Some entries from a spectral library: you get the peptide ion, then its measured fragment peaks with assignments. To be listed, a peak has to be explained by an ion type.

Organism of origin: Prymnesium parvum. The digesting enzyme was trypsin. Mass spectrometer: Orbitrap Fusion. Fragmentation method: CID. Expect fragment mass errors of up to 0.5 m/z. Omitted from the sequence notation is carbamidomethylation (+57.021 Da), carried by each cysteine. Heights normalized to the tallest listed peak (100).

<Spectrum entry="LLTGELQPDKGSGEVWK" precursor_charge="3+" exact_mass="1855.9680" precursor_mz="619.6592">
<data>
  <ion MZ="199.2" intensity="15" ion="a2+"/>
  <ion MZ="227.2" intensity="17" ion="b2+"/>
  <ion MZ="328.2" intensity="6" ion="b3+"/>
  <ion MZ="514.5" intensity="3" ion="b5+"/>
  <ion MZ="551.8" intensity="10" ion="y10++"/>
  <ion MZ="613.8" intensity="93" ion="parent-H2O+++"/>
  <ion MZ="672.4" intensity="5" ion="y12++"/>
  <ion MZ="736.9" intensity="4" ion="y13++"/>
  <ion MZ="755.5" intensity="3" ion="b7+"/>
  <ion MZ="765.4" intensity="13" ion="y14++"/>
  <ion MZ="815.9" intensity="100" ion="y15++"/>
</data>
</Spectrum>
Match confidence: 99%

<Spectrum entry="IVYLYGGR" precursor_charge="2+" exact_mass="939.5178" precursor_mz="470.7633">
<data>
  <ion MZ="175.2" intensity="6" ion="y1+"/>
  <ion MZ="185.2" intensity="70" ion="a2+"/>
  <ion MZ="213.2" intensity="100" ion="b2+"/>
  <ion MZ="232.2" intensity="8" ion="y2+"/>
  <ion MZ="289.2" intensity="40" ion="y3+"/>
  <ion MZ="376.2" intensity="22" ion="b3+"/>
  <ion MZ="452.3" intensity="63" ion="y4+"/>
  <ion MZ="461.3" intensity="8" ion="a4+"/>
  <ion MZ="565.4" intensity="11" ion="y5+"/>
  <ion MZ="728.5" intensity="70" ion="y6+"/>
  <ion MZ="766.4" intensity="6" ion="b7+"/>
</data>
</Spectrum>
Match confidence: 99%